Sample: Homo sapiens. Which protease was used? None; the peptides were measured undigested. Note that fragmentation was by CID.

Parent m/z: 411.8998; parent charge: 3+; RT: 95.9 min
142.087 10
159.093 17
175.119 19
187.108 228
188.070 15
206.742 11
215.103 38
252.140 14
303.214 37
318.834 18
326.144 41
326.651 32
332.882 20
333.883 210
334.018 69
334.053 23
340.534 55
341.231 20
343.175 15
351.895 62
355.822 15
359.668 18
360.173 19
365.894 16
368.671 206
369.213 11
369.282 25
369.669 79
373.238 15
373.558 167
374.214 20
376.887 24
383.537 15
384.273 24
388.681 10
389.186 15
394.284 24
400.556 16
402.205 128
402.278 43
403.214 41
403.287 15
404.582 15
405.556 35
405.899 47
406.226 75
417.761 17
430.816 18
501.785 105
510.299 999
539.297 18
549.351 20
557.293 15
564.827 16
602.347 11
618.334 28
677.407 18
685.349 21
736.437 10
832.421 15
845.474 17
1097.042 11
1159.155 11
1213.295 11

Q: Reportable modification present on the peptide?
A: Modifications to report: none.

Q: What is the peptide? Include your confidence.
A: DVWRQFVKR (prob. 0.99)

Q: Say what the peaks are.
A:
159.093  immonium W
175.119  y(1)
187.108  a(2)
215.103  b(2)
303.214  y(2)
340.534  y(7)^3
343.175  b(5)^2
373.558  y(8)^3
384.273  y(3)-H2O
402.278  y(3)
405.899  precursor-H2O^3
406.226  precursor-NH3^3
501.785  y(7)-NH3^2
510.299  y(7)^2
549.351  y(4)
557.293  b(4)
677.407  y(5)
685.349  b(5)
832.421  b(6)